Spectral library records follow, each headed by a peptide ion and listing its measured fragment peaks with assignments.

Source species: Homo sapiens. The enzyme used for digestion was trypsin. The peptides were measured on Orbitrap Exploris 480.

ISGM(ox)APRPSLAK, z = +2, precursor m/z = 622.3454
mz 101.07, h 8
mz 102.05, h 8
mz 110.07, h 11
mz 120.08, h 30
mz 127.09, h 7
mz 129.10, h 100, id y1-H2O
mz 130.09, h 45, id y1-NH3
mz 136.08, h 15
mz 143.08, h 8
mz 143.12, h 8
mz 147.11, h 80, id y1
mz 171.08, h 11
mz 173.13, h 35, id a2
mz 175.12, h 13
mz 183.11, h 7, id b2-H2O
mz 186.09, h 7
mz 200.14, h 7, id y2-H2O
mz 201.12, h 34, id b2
mz 203.10, h 19
mz 218.15, h 30, id y2
mz 226.26, h 12
mz 231.10, h 12
mz 240.13, h 19, id b3-H2O
mz 258.14, h 13, id b3
mz 292.10, h 11, id internal-SGM(ox)
mz 363.13, h 12, id internal-SGM(ox)A
mz 405.18, h 10, id b4
mz 448.22, h 9, id b9-H2O^2
mz 490.29, h 23, id y10-CH4SO^2
mz 515.32, h 11, id y5
mz 522.29, h 36, id y10^2
mz 533.80, h 60, id y11-CH4SO^2
mz 545.25, h 7
mz 558.27, h 7
mz 565.80, h 68, id y11^2
mz 590.34, h 84, id parent-CH4SO^2
mz 613.84, h 7
mz 729.37, h 6, id b7
mz 751.45, h 11
mz 768.47, h 75, id y7
mz 812.40, h 7
mz 826.42, h 7, id b8
mz 839.51, h 38, id y8
mz 849.46, h 7, id b9-CH4SO
mz 897.46, h 11
mz 913.45, h 15, id b9
mz 920.50, h 7
mz 934.55, h 11
mz 962.53, h 11
mz 979.57, h 38, id y10-CH4SO
mz 984.49, h 13
mz 986.53, h 7
mz 998.53, h 13
mz 1005.58, h 8
mz 1012.48, h 9
mz 1026.55, h 22, id b10
mz 1033.58, h 20, id b11-CH4SO
mz 1043.56, h 32, id y10
mz 1066.60, h 46, id y11-CH4SO
mz 1069.58, h 14, id a11
mz 1097.58, h 28, id b11
mz 1114.56, h 6
mz 1115.58, h 8
mz 1130.60, h 44, id y11
P(correct): 0.99